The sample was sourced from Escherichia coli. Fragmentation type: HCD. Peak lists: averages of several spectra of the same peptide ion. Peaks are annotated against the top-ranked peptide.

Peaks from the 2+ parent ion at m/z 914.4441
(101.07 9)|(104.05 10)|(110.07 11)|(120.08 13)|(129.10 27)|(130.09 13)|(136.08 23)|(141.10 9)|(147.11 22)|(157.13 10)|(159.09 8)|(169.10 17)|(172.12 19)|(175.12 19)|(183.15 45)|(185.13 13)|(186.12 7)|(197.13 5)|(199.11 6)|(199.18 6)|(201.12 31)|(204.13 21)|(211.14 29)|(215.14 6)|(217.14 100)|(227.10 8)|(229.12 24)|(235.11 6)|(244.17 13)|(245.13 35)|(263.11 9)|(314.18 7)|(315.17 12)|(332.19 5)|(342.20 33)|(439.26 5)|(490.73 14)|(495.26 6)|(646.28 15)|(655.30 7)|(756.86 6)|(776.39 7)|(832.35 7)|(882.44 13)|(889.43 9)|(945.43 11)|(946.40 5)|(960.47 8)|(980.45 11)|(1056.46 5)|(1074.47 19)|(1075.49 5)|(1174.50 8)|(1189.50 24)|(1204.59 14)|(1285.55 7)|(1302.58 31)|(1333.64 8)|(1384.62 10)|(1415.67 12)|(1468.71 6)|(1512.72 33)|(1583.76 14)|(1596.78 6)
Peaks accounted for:
ion	m/z
a2+	217.14
internal-PI-CO	183.15
b2+	245.13
y13+	1512.72
internal-ILD	342.20
y11+	1302.58
internal-LD-CO	201.12
internal-PI	211.14
y1-H2O+	129.10
internal-LD	229.12
y10+	1189.50
immonium Y	136.08
y1+	147.11
y2+	204.13
y9+	1074.47
internal-AP	169.10
y5+	646.28
y14+	1583.76
internal-IA	185.13
y1-NH3+	130.09
y3-NH3+	315.17
y12+	1415.67
y8+	945.43
immonium M	104.05
internal-IA-CO	157.13
immonium Q	101.07
internal-AP-CO	141.10
b12+	1333.64
y2-H2O+	186.12
y3-H2O+	314.18
y11-NH3+	1285.55
y7+	832.35
y13++	756.86
y4+	495.26
y9-H2O+	1056.46
y9+ isotope	1075.49
y3+	332.19
internal-PILD	439.26
Shortlist:
* MIAPILDEIADEYQGK with a sodium ion in place of a proton (+21.982 Da); the site is not settled (near certain)
Species: Escherichia coli